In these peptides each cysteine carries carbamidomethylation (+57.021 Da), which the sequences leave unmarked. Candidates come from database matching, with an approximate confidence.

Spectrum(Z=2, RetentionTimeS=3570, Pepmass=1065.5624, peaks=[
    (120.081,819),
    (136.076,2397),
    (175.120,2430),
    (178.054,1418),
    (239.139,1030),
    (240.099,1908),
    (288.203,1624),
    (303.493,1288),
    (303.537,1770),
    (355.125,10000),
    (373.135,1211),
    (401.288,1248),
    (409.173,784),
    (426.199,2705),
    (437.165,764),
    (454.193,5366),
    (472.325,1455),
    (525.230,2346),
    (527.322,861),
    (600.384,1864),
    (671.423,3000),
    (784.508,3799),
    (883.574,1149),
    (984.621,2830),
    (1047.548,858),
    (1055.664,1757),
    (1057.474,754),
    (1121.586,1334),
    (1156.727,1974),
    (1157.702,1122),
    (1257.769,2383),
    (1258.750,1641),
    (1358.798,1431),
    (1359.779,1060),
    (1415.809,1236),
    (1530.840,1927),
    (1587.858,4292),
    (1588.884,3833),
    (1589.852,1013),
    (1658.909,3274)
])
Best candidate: (+42.01)-TNDVAGDGTTTATVLAQAIIR (confidence 0.50)
Neutral mass: 2129.110 Da
Fragment ions:
| m/z | ion |
|---|---|
| 175.120 | y1 |
| 240.099 | b2-H2O |
| 288.203 | y2 |
| 355.125 | b3-H2O |
| 373.135 | b3 |
| 401.288 | y3 |
| 454.193 | b4-H2O |
| 472.325 | y4 |
| 525.230 | b5-H2O |
| 600.384 | y5 |
| 671.423 | y6 |
| 784.508 | y7 |
| 883.574 | y8 |
| 984.621 | y9 |
| 1055.664 | y10 |
| 1156.727 | y11 |
| 1257.769 | y12 |
| 1358.798 | y13 |
| 1415.809 | y14 |
| 1530.840 | y15 |
| 1587.858 | y16 |
| 1658.909 | y17 |

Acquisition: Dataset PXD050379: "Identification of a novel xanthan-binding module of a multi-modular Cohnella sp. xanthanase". Organism of origin: Cohnella sp. Experimental condition: strain: 56 VKM B-36720; genome: JAZDQE000000000; material: culture supernatant (secretome); extract: in-gel tryptic digest. Protein cleavage by trypsin. Instrument: Q Exactive HF, HCD.